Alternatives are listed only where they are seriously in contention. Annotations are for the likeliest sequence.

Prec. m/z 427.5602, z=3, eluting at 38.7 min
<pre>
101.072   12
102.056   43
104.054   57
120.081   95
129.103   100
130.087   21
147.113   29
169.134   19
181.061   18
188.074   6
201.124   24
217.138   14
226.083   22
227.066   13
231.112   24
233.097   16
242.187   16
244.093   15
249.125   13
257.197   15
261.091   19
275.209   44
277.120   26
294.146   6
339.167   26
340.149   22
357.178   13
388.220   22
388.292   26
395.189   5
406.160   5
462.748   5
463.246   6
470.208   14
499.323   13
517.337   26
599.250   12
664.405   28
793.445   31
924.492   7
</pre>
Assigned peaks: a1 = 101.07, imm(E) = 102.06, imm(M) = 104.05, imm(F) = 120.08, y1-H2O = 129.10, y1-NH3 = 130.09, y1 = 147.11, b2-H2O = 226.08, b2-NH3 = 227.07, int. ME-CO = 233.10, int. IK = 242.19, b2 = 244.09, int. EF-CO = 249.13, y2-H2O = 257.20, int. ME = 261.09, y2 = 275.21, int. EF = 277.12, b3-H2O = 339.17, b3-NH3 = 340.15, b3 = 357.18, y6-H2O++ = 388.22, y3 = 388.29, int. EFE = 406.16, y7++ = 462.75, y7++ isotope = 463.25, b4-H2O = 470.21, y4-H2O = 499.32, y4 = 517.34, b5-H2O = 599.25, y5 = 664.41, y6 = 793.45, y7 = 924.49
Peptide call: QDLMEFEIKK
Estimated confidence: secure
Mods: none
Molecular formula: C57H93N13O18S
Mass error: +8.2 ppm
Matched intensity: 88%
Protein: PH domain-containing protein DDB_G0275795 (DDB_G0275795, Q1ZXL0)
Taxon: Dictyostelium discoideum
Order taken from the database: Q1-D2

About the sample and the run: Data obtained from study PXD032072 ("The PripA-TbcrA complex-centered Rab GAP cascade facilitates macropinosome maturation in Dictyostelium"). Origin (species): Dictyostelium discoideum. The digest was prepared with trypsin. Measured on Q Exactive (HCD).